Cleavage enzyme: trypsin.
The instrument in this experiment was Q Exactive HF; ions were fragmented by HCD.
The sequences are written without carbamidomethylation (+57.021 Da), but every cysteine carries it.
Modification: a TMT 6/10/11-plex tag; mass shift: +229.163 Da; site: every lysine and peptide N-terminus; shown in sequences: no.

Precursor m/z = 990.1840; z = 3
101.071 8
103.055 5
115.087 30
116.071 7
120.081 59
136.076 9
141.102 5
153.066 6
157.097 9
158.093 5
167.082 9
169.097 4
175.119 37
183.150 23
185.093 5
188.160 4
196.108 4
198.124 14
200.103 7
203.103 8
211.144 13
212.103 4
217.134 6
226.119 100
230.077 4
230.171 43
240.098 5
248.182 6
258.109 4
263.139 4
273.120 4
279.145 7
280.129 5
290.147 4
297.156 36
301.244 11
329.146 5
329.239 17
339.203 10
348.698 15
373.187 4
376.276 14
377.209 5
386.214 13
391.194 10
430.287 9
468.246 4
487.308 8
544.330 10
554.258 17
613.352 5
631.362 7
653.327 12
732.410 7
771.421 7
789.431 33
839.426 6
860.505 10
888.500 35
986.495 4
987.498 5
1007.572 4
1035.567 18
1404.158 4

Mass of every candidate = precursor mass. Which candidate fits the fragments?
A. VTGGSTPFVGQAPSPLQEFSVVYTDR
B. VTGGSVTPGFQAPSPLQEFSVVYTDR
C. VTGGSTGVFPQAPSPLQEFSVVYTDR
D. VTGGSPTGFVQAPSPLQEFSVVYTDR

(C)
How many b and y ions match? 13 for A, 12 for B, 16 for C and 12 for D.

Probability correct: 99%
Peaks accounted for:
ion	m/z
y1	175.119
y2	290.147
y3	391.194
y4	554.258
y5	653.327
y7	839.426
y8	986.495
b1	329.239
b2	430.287
b3	487.308
b4	544.330
b5	631.362
b6	732.410
b7	789.431
b8	888.500
b9	1035.567
y1-NH3	158.093
y2-NH3	273.120
y3-H2O	373.187
b5-H2O	613.352
b7-H2O	771.421
a1	301.244
a8	860.505
a9	1007.572
int AP-CO	141.102
int GV	157.097
int PS-H2O	167.082
int AP	169.097
int PL-CO	183.150
int PS	185.093
int PQ-CO	198.124
int QA	200.103
int PL	211.144
int PQ	226.119
int QE-H2O	240.098
int QE	258.109
int VY	263.139
int PQA	297.156
int PLQ	339.203
int PLQE	468.246
Q immonium	101.071
F immonium	120.081
Y immonium	136.076
tag ion	230.171
y8 isotope	987.498